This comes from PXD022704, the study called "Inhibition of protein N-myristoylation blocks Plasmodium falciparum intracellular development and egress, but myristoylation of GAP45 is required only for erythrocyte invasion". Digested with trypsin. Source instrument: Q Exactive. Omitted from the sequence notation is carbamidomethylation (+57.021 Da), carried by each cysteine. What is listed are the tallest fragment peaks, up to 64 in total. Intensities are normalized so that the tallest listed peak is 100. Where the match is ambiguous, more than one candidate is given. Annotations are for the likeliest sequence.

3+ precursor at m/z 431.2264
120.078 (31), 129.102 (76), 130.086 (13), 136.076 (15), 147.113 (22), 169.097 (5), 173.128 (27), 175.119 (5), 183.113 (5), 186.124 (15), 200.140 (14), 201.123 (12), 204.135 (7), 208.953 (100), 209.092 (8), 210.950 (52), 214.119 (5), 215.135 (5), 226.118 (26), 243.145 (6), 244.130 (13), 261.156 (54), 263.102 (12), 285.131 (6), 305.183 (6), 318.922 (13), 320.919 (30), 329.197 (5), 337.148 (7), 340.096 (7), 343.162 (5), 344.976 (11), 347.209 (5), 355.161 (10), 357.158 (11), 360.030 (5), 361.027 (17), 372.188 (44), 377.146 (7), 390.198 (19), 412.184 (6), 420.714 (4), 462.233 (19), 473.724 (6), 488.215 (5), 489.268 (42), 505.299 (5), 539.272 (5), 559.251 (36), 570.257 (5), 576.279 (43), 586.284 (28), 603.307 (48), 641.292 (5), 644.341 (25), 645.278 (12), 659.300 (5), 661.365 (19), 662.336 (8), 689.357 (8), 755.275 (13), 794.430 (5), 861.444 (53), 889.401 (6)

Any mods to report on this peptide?
Nope.

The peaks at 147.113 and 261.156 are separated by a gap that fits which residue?
The spacing comes out at 114.043. That corresponds to asparagine (N), residue mass 114.043.

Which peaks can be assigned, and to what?
129.10 is y1-H2O; 130.09 is y1-NH3; 147.11 is y1; 183.11 is b2-NH3; 200.14 is b2; 243.15 is y2-H2O; 244.13 is y2-NH3; 261.16 is y2; 329.20 is b3-H2O; 343.16 is int. DNL; 347.21 is b3; 372.19 is y3-H2O; 377.15 is int. FDN; 390.20 is y3; 462.23 is b4; 489.27 is y4; 559.25 is b5-NH3; 576.28 is b5; 586.28 is y5-NH3; 603.31 is y5; 661.37 is a6; 689.36 is b6

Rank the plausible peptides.
AKFDNLNVENK
Posterior probability: 99%

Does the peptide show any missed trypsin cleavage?
1, on the C-terminal side of K2.

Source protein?
Polyadenylate-binding protein (PF3D7_1224300, Q8I5H4), residues 434 to 444.

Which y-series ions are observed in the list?
y1, y2, y3, y4 and y5.